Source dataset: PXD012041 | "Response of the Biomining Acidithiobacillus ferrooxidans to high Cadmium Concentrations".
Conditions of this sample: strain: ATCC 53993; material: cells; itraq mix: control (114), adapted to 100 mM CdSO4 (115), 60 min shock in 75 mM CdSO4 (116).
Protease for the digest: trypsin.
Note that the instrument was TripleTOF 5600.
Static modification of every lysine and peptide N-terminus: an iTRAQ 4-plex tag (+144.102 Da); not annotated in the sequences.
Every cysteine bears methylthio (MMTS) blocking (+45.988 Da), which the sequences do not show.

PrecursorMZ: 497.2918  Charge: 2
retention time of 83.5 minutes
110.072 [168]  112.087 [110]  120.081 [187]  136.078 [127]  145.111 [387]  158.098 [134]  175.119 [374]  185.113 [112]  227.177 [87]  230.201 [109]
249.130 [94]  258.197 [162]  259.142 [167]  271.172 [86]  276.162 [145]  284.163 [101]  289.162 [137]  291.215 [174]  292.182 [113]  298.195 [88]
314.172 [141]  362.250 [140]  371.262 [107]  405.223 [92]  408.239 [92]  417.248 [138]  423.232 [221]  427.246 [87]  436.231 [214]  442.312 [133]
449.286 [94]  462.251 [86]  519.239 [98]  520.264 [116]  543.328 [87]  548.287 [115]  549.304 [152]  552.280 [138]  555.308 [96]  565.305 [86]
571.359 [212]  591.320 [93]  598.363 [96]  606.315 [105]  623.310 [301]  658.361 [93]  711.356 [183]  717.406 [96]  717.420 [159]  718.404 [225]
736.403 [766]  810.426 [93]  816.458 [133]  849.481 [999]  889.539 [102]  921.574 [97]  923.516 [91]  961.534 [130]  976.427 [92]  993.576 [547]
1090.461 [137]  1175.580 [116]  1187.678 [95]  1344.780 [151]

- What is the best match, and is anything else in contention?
  ILAEFTR
Probability correct: 99%

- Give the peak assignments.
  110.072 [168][unknown]  112.087 [110][immonium R-NH3]  120.081 [187][immonium F]  136.078 [127][unknown]  145.111 [387][cleaved tag]  158.098 [134][unknown]  175.119 [374][y1]  185.113 [112][unknown]  227.177 [87][unknown]  230.201 [109][a1]
249.130 [94][unknown]  258.197 [162][b1]  259.142 [167][y2-NH3]  271.172 [86][unknown]  276.162 [145][y2]  284.163 [101][unknown]  289.162 [137][unknown]  291.215 [174][unknown]  292.182 [113][unknown]  298.195 [88][unknown]
314.172 [141][LAE internal]  362.250 [140][unknown]  371.262 [107][unknown]  405.223 [92][y3-H2O]  408.239 [92][unknown]  417.248 [138][unknown]  423.232 [221][y3]  427.246 [87][unknown]  436.231 [214][unknown]  442.312 [133][b3]
449.286 [94][unknown]  462.251 [86][unknown]  519.239 [98][unknown]  520.264 [116][unknown]  543.328 [87][unknown]  548.287 [115][unknown]  549.304 [152][unknown]  552.280 [138][y4]  555.308 [96][unknown]  565.305 [86][unknown]
571.359 [212][b4]  591.320 [93][unknown]  598.363 [96][unknown]  606.315 [105][unknown]  623.310 [301][y5]  658.361 [93][unknown]  711.356 [183][unknown]  717.406 [96][unknown]  717.420 [159][unknown]  718.404 [225][unknown]
736.403 [766][y6]  810.426 [93][unknown]  816.458 [133][unknown]  849.481 [999][unknown]  889.539 [102][unknown]  921.574 [97][unknown]  923.516 [91][unknown]  961.534 [130][unknown]  976.427 [92][unknown]  993.576 [547][unknown]
1090.461 [137][unknown]  1175.580 [116][unknown]  1187.678 [95][unknown]  1344.780 [151][unknown]

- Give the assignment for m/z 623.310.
  m/z 623.310: y5, the last 5 residues (AEFTR), charge 1+.

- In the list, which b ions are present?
  b1, b3 and b4.

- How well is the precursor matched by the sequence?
  The m/z should be 497.2961 in theory, so the error is -8.7 ppm.